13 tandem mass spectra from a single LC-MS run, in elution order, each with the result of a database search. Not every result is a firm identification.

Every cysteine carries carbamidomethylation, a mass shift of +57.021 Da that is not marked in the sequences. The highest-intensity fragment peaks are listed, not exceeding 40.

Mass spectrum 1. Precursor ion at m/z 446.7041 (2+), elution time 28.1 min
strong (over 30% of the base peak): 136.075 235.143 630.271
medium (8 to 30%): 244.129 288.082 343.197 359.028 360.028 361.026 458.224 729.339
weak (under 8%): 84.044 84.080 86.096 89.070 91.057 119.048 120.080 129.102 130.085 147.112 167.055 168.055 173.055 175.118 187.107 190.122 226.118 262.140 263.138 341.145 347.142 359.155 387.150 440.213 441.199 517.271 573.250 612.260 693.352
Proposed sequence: YVGDDVD(-18.01)K [90%]
Precursor error: -4.2 ppm | Cleavages seen: 7 of 7
Fragment assignments:
m/z 136.08: imm Y
m/z 235.14: a2
m/z 630.27: y6
m/z 343.20: y3
m/z 244.13: y2
m/z 729.34: y7
m/z 458.22: y4
m/z 288.08: int. GDD
m/z 263.14: b2
m/z 129.10: y1-H2O
m/z 226.12: y2-H2O
m/z 573.25: y5
m/z 387.15: int. VGDD
m/z 147.11: y1
m/z 173.06: int. GD
m/z 441.20: y4-NH3
m/z 84.08: imm K-NH3
m/z 612.26: y6-H2O
m/z 440.21: y4-H2O
m/z 130.09: y1-NH3

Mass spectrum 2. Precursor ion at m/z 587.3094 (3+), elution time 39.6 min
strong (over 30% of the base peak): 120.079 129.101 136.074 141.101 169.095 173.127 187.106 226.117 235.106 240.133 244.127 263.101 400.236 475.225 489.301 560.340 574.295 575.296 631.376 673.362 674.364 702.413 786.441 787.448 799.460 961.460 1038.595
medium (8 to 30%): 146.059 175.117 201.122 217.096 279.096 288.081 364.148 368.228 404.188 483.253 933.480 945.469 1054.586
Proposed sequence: FDTVDKP(+15.99)AAPAAATQLK [70%]
Fragment assignments:
m/z 120.08: imm F
m/z 400.24: y8²⁺
m/z 799.46: y8
m/z 631.38: y6
m/z 240.13: int. AAP
m/z 702.41: y7
m/z 129.10: y1-H2O
m/z 244.13: int. AAT
m/z 263.10: b2
m/z 226.12: int. AAT-H2O
m/z 235.11: a2
m/z 560.34: y5
m/z 961.46: b9
m/z 489.30: y4
m/z 1054.59: y11
m/z 364.15: b3

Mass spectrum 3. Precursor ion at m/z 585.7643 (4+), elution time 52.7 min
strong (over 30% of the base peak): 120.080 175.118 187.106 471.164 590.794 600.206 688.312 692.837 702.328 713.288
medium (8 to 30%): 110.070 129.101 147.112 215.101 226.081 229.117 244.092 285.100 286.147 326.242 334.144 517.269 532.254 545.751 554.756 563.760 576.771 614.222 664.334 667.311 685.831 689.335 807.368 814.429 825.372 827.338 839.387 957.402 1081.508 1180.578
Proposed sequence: unknown

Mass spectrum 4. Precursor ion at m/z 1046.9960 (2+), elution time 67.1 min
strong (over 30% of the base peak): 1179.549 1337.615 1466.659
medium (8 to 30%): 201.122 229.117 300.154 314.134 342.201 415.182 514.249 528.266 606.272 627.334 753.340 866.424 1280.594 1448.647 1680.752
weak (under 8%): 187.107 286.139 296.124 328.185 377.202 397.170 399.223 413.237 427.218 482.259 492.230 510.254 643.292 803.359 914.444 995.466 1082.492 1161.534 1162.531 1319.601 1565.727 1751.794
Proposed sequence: LDIAN(+0.98)VEGTPSEIFNDTEK [99%]
Precursor error: -3.5 ppm | Cleavages seen: 15 of 18
Fragment assignments:
m/z 1179.55: y10
m/z 1337.62: y12
m/z 1466.66: y13
m/z 753.34: y6
m/z 229.12: b2
m/z 528.27: b5
m/z 606.27: y5
m/z 342.20: b3
m/z 415.18: int. DIAN(+0.98)
m/z 300.15: int. DIA
m/z 1448.65: y13-H2O
m/z 866.42: y7
m/z 1680.75: y15
m/z 201.12: a2
m/z 1280.59: y11
m/z 627.33: b6
m/z 314.13: int. PSE
m/z 1162.53: y10-NH3
m/z 492.23: y4
m/z 510.25: b5-H2O
m/z 1565.73: y14
m/z 427.22: int. PSEI
m/z 286.14: int. AN(+0.98)V
m/z 1319.60: y12-H2O
m/z 377.20: y3
m/z 399.22: int. IAN(+0.98)V
m/z 1161.53: y10-H2O
m/z 1751.79: y16
m/z 995.47: y8
m/z 413.24: b4
m/z 1082.49: y9
m/z 296.12: int. PSE-H2O
m/z 914.44: b9

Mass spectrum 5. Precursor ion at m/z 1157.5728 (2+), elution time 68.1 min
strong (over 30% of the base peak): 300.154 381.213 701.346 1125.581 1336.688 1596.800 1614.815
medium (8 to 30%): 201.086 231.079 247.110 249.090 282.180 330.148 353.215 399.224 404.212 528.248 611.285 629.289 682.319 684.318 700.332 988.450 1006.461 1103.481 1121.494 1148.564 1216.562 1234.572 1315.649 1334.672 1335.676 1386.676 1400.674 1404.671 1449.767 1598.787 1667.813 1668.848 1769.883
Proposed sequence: no peptide assigned

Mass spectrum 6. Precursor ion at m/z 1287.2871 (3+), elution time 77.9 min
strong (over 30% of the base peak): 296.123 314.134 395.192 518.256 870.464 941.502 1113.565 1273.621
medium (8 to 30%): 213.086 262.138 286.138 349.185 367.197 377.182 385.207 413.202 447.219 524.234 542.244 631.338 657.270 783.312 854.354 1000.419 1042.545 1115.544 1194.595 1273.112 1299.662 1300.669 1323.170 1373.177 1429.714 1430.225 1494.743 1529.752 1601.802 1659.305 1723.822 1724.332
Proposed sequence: E(+14.02)GTVE(+14.02)DGSAQITVSASAESDEIKDLWATAPAAIAGQDK [20%]; alternatively EGTVE(+14.02)D(+14.02)GSAQITVSASAESDEIKDLWATAPAAIAGQDK [10%]; alternatively E(+14.02)GTVED(+14.02)GSAQITVSASAESDEIKDLWATAPAAIAGQDK [5%]
Same sequence; the site is what is uncertain.
Fragment assignments (best match):
m/z 870.46: y9
m/z 518.26: y5
m/z 941.50: y10
m/z 1273.62: y25²⁺ M+1
m/z 1042.55: y11
m/z 1300.67: y13 M+1
m/z 447.22: y4
m/z 1299.66: y13
m/z 1373.18: y27²⁺
m/z 1430.23: y28²⁺ M+1
m/z 631.34: y6
m/z 1273.11: y25²⁺
m/z 262.14: y2
m/z 1429.71: y28²⁺

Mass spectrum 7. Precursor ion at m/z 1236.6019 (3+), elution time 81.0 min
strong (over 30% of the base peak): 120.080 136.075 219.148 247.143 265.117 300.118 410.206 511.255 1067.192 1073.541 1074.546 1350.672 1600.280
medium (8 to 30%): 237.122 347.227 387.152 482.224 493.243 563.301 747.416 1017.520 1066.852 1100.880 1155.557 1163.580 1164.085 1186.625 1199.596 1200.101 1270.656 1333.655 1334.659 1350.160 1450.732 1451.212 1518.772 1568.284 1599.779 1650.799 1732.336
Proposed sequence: FVYTPSDSLSEAAENAIAGAGHAIM(+15.99)IGGPDAISETVK with an M+2 precursor [90%]
Cleavages seen: 9 of 36
Fragment assignments:
m/z 219.15: a2
m/z 247.14: b2
m/z 136.08: imm Y
m/z 120.08: imm F
m/z 265.12: int. YT
m/z 410.21: b3
m/z 511.26: b4
m/z 300.12: int. PSD
m/z 1074.55: y11 M+1
m/z 1073.54: y11
m/z 563.30: y5
m/z 237.12: int. YT-CO
m/z 1334.66: y13 M+1
m/z 1186.63: y12
m/z 387.15: int. PSDS
m/z 347.23: y3
m/z 747.42: y7
m/z 1333.66: y13
m/z 493.24: b4-H2O

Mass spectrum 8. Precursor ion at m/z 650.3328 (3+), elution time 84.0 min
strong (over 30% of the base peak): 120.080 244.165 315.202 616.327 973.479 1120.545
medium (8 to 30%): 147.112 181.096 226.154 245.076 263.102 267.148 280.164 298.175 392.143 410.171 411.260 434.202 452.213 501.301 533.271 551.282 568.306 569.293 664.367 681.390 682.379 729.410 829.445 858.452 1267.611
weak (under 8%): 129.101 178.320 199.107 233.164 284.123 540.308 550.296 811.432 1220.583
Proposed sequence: Q(+0.98)AAPTVIFFDEIDSVAPK [80%]
Fragment assignments:
m/z 120.08: imm F
m/z 244.17: y2
m/z 973.48: y9
m/z 616.33: y6
m/z 315.20: y3
m/z 1120.55: y10
m/z 729.41: y7
m/z 682.38: b7
m/z 569.29: b6
m/z 858.45: y8
m/z 551.28: b6-H2O
m/z 501.30: y5
m/z 1267.61: y11
m/z 664.37: b7-H2O
m/z 245.08: int. DE
m/z 298.18: y3-NH3
m/z 263.10: int. FD
m/z 410.17: int. FFD
m/z 829.45: b8
m/z 411.26: int. PTVI
m/z 452.21: b5-H2O
m/z 226.15: y2-H2O
m/z 147.11: y1
m/z 392.14: int. FDE
m/z 181.10: int. PT-H2O
m/z 199.11: int. PT
m/z 811.43: b8-H2O
m/z 1220.58: b11
m/z 129.10: y1-H2O

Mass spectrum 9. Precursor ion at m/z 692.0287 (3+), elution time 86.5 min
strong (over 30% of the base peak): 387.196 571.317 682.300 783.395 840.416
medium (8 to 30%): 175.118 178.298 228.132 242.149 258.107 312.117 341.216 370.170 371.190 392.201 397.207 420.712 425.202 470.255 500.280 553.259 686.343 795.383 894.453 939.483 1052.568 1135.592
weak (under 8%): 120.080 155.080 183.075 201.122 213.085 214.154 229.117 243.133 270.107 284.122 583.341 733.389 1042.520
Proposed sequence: EAELQE(-18.01)IVQLVGPDALPDR [40%]; alternatively E(-18.01)AELQEIVQLVGPDALPDR [25%]; alternatively EAE(-18.01)LQEIVQLVGPDALPDR [20%]
Same sequence; the site is what is uncertain.
Fragment assignments (best match):
m/z 840.42: y8
m/z 682.30: b6
m/z 387.20: y3
m/z 783.40: y7
m/z 571.32: y5
m/z 939.48: y9
m/z 795.38: b7
m/z 392.20: y7²⁺
m/z 175.12: y1
m/z 894.45: b8
m/z 686.34: y6
m/z 312.12: b3-H2O
m/z 425.20: b4-H2O
m/z 553.26: b5-H2O
m/z 371.19: int. ELQ
m/z 500.28: y4
m/z 1052.57: y10
m/z 341.22: int. IVQ
m/z 228.13: int. VQ
m/z 397.21: int. PDAL
m/z 242.15: int. LQ
m/z 1135.59: b10
m/z 420.71: y8²⁺
m/z 370.17: y3-NH3
m/z 284.12: int. PDA
m/z 270.11: int. GPD
m/z 213.09: int. PD
m/z 243.13: int. EL
m/z 155.08: int. GP
m/z 214.15: int. LQ-CO
m/z 183.08: b2-H2O

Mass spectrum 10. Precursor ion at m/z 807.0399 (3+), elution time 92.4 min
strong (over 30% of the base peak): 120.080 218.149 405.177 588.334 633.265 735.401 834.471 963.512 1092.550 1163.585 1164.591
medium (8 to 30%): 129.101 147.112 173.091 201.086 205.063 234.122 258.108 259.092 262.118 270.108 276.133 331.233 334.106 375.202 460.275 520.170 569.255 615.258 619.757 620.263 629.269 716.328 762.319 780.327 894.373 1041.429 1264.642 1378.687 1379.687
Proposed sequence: M(+15.99)GQ(+0.98)GELFNFNTAEEVFQEIAK [98%]
Precursor error: -2.9 ppm | Cleavages seen: 17 of 20
Fragment assignments:
m/z 735.40: y6
m/z 120.08: imm F
m/z 1092.55: y9
m/z 963.51: y8
m/z 834.47: y7
m/z 1164.59: y10 M+1
m/z 588.33: y5
m/z 218.15: y2
m/z 1163.59: y10
m/z 405.18: int. FQE
m/z 262.12: int. FN
m/z 276.13: int. FQ
m/z 460.28: y4
m/z 205.06: b2
m/z 147.11: y1
m/z 334.11: b3
m/z 520.17: b5
m/z 780.33: b7
m/z 331.23: y3
m/z 1264.64: y11
m/z 894.37: b8
m/z 258.11: int. QE
m/z 1041.43: b9
m/z 762.32: b7-H2O
m/z 569.26: b6-CH4SO
m/z 375.20: int. LFN
m/z 259.09: int. EE
m/z 1379.69: y12 M+1
m/z 201.09: int. AE
m/z 173.09: int. TA
m/z 716.33: b7-CH4SO
m/z 129.10: y1-H2O
m/z 270.11: b3-CH4SO
m/z 234.12: int. FN-CO
m/z 1378.69: y12

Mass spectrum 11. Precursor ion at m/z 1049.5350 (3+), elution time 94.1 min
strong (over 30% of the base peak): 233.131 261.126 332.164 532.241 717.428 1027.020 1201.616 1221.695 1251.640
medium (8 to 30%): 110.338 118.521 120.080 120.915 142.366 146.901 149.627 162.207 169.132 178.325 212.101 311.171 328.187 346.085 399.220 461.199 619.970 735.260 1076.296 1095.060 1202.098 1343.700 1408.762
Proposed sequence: M(+15.99)IAESLVDVLMDGDAYGKPFLFPNVIFK with an M+1 precursor [55%]
Fragment assignments:
m/z 233.13: a2
m/z 1221.70: y10
m/z 332.16: b3
m/z 261.13: b2
m/z 717.43: y6
m/z 461.20: b4
m/z 311.17: int. PNV
m/z 328.19: int. LVD
m/z 212.10: int. PN
m/z 120.08: imm F

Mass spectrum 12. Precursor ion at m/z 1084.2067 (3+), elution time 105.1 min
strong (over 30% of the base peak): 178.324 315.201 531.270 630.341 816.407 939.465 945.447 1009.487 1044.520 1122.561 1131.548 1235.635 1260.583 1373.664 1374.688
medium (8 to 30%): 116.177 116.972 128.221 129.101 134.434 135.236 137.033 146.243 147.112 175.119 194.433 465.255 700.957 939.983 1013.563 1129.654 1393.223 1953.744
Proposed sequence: KLSFSSSE(+14.02)EIISNVENVLESVEGEVSEPAK [20%]; alternatively KLSFSSSEE(+14.02)IISNVENVLESVEGEVSEPAK [20%]
Same sequence; the site is what is uncertain.
Fragment assignments (best match):
m/z 1122.56: b10
m/z 315.20: y3
m/z 1260.58: y12
m/z 945.45: y9
m/z 1131.55: y11
m/z 816.41: y8
m/z 1235.64: b11
m/z 1009.49: b9
m/z 1373.66: y13
m/z 1044.52: y10
m/z 531.27: y5
m/z 939.47: b17²⁺
m/z 630.34: y6
m/z 129.10: y1-H2O
m/z 147.11: y1

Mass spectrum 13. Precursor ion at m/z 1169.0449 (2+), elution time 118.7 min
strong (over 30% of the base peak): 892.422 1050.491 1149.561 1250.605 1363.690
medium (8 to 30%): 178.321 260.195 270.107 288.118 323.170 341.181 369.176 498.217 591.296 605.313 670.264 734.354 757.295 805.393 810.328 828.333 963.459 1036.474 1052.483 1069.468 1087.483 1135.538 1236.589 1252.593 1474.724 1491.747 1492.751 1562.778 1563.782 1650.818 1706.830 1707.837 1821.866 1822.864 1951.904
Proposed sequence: EGTVEDGSAQITVSASAE(+14.02)SDEIK [50%]; alternatively EGTVEDGSAQITVSASAESDE(+14.02)IK [25%]; alternatively EGTVEDGSAQITVSASAESD(+14.02)EIK [10%]
Same sequence; the site is what is uncertain.
Fragment assignments (best match):
m/z 1050.49: y10
m/z 1250.61: y12
m/z 1363.69: y13
m/z 892.42: y8
m/z 1149.56: y11
m/z 963.46: y9
m/z 1492.75: y14 M+1
m/z 369.18: b4-H2O
m/z 1491.75: y14
m/z 288.12: b3
m/z 1563.78: y15 M+1
m/z 270.11: b3-H2O
m/z 805.39: y7
m/z 734.35: y6
m/z 591.30: y5
m/z 828.33: b9-H2O
m/z 1822.86: y18 M+1
m/z 1562.78: y15
m/z 757.30: b8-H2O
m/z 1069.47: b11-H2O
m/z 260.20: y2
m/z 1821.87: y18
m/z 498.22: b5-H2O
m/z 1474.72: y14-NH3
m/z 670.26: b7-H2O
m/z 1706.83: y17
m/z 1087.48: b11

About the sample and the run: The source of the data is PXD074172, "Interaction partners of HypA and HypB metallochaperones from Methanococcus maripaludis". Sample: Methanococcus maripaludis. Sample conditions: material: Strep-Tactin affinity-purified protein complexes. The sample was digested using trypsin. The measurements were made on Orbitrap Fusion Lumos.